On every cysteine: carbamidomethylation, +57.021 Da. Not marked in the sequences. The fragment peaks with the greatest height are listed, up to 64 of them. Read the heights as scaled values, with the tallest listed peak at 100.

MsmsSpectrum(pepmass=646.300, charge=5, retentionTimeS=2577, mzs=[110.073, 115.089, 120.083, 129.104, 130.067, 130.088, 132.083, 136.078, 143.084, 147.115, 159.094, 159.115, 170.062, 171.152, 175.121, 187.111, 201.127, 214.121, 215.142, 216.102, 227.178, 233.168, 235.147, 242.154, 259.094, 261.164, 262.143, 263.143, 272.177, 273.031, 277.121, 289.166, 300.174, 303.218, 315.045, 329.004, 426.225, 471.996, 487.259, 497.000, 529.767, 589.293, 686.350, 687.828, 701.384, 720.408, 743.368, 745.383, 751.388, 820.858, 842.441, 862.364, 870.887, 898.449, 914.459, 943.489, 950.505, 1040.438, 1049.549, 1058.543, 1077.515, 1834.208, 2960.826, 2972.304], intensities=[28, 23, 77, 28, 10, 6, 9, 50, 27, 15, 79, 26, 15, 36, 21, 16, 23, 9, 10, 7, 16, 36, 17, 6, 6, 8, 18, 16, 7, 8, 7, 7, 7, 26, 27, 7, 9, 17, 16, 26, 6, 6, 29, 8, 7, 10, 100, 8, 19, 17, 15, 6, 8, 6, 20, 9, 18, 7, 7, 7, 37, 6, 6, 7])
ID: DEHEHTYQDKEEVVLWMN(+0.98)TVGPYHNR, 60%; or DEHEHTYQ(+0.98)DKEEVVLWMNTVGPYHNR, 15%; or DEHEHTYQDKEEVVLWMNTVGPYHNR selected as M+1, 15%
Protein: Transmembrane 9 superfamily member 3 (TM9SF3, Q9HD45) | Taxon: Homo sapiens | Neutral mass: 3226.464 Da
Peak labels (top candidate):
110.073,imm H
136.078,imm Y
159.094,imm W
175.121,y1+
289.166,y2+
426.225,y3+
529.767,y9++
589.293,y4+
686.350,y5+
743.368,y6+
820.858,b13++
842.441,y7+
943.489,y8+

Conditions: Derived from Homo sapiens. The peptide ions were fragmented by HCD.